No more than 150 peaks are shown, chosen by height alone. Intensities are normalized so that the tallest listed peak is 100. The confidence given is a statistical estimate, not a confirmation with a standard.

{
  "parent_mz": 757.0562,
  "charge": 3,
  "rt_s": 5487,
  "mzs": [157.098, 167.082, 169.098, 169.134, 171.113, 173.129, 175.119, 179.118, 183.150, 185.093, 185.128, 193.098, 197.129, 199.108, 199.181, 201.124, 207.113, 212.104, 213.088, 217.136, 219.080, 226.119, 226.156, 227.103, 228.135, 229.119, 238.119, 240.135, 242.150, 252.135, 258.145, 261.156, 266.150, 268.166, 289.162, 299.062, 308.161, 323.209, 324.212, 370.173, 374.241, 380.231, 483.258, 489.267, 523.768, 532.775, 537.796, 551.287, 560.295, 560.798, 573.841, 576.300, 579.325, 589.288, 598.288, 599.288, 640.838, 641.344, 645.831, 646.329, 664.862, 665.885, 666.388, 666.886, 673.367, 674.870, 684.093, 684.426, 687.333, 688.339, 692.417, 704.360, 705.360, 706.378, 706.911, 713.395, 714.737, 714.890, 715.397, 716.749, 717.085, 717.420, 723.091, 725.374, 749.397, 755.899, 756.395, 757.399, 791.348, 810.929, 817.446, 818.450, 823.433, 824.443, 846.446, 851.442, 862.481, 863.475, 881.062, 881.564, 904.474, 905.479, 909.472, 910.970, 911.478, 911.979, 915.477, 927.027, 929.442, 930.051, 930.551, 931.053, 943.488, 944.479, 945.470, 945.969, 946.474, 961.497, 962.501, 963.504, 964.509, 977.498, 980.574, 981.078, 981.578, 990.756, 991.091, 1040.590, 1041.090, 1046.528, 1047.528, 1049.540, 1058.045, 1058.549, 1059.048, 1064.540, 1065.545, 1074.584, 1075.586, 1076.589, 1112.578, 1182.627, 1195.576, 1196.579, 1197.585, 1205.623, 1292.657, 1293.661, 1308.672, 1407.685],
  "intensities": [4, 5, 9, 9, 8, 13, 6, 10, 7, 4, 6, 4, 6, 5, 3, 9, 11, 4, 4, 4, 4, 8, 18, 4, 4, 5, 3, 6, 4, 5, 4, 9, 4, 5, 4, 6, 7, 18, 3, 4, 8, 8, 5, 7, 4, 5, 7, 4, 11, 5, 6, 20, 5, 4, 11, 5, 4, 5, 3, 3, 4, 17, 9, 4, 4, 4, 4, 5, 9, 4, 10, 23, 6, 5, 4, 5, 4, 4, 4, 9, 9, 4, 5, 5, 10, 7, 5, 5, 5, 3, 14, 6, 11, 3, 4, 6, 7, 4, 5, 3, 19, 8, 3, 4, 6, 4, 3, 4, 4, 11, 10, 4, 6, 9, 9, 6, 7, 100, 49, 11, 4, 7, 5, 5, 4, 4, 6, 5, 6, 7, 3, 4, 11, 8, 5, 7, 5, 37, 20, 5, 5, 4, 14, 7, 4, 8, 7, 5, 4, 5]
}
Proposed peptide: GPPKPGSQLDSMLGSLQSDLNK
Estimated probability: 99%
PTMs: none; Chemical formula: C96H161N27O34S; Calculated mass: 2268.1420 Da; Cleavages seen: 16 of 21; Protein: Paxillin (PXN, P49023); Neutral mass: 2268.147 Da
Peak annotations: 171.113 [internal LG] | 173.129 [internal SL-CO] | 201.124 [internal SL] | 219.080 [internal SM] | 226.156 [internal PK] | 228.135 [internal LN] | 229.119 [internal LD] | 240.135 [internal LGS-H2O] | 242.150 [internal QL] | 252.135 [b3+] | 258.145 [internal LGS] | 261.156 [y2+] | 323.209 [internal PPK] | 324.212 [internal PPK isotope] | 370.173 [internal PGSQ] | 374.241 [y3+] | 380.231 [b4+] | 483.258 [internal PGSQL] | 489.267 [y4+] | 523.768 [b11-H2O++] | 532.775 [b11++] | 537.796 [y10++] | 576.300 [y5+] | 589.288 [b12-H2O++] | 598.288 [b12++] | 645.831 [b13-H2O++] | 646.329 [b13-NH3++] | 687.333 [y6-NH3+] | 688.339 [y6-NH3+ isotope] | 704.360 [y6+] | 705.360 [y6+ isotope] | 749.397 [b8+] | 817.446 [y7+] | 818.450 [y7+ isotope] | 862.481 [b9+] | 904.474 [y8+] | 905.479 [y8+ isotope] | 943.488 [y9-H2O+] | 944.479 [y9-NH3+] | 945.470 [y18++] | 945.969 [y18++ isotope] | 946.474 [y18++ 2nd isotope] | 961.497 [y9+] | 962.501 [y9+ isotope] | 963.504 [y9+ 2nd isotope] | 964.509 [y9+ 3rd isotope] | 1046.528 [b11-H2O+] | 1047.528 [b11-H2O+ isotope] | 1049.540 [y20-NH3++] | 1058.045 [y20++] | 1058.549 [y20++ isotope] | 1059.048 [y20++ 2nd isotope] | 1064.540 [b11+] | 1065.545 [b11+ isotope] | 1074.584 [y10+] | 1075.586 [y10+ isotope] | 1076.589 [y10+ 2nd isotope] | 1195.576 [b12+] | 1196.579 [b12+ isotope] | 1197.585 [b12+ 2nd isotope] | 1205.623 [y11+] | 1292.657 [y12+] | 1293.661 [y12+ isotope] | 1308.672 [b13+] | 1407.685 [y13+]

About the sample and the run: The sample analysed here came from Homo sapiens. Dissociation method: HCD.